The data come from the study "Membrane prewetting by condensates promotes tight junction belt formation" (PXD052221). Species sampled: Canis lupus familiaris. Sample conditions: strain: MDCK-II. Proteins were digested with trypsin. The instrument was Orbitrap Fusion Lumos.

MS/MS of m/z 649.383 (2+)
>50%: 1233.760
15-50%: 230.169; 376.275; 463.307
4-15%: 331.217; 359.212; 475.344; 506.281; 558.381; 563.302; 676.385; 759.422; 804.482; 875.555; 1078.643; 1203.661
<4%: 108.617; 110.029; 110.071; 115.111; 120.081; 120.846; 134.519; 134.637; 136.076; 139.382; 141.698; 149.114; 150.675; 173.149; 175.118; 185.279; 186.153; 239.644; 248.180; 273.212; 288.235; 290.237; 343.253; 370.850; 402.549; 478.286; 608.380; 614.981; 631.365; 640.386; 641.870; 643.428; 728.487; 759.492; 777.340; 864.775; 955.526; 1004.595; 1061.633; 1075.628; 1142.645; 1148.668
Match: [TMT6plex]-EFGIM[Oxidation]VK[TMT6plex] - high
Chemical formula: C54[13C]8H102N10[15N]2O15S | Intensity explained: 37% | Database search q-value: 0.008
Fragment assignments: 120.081 immonium F, 230.169 cleaved tag, 331.217 a1, 359.212 b1, 376.275 y1, 475.344 y2, 478.286 a2, 506.281 b2, 558.381 y3-64, 563.302 b3, 676.385 b4, 728.487 y5-64, 759.422 b5-64, 875.555 y6-64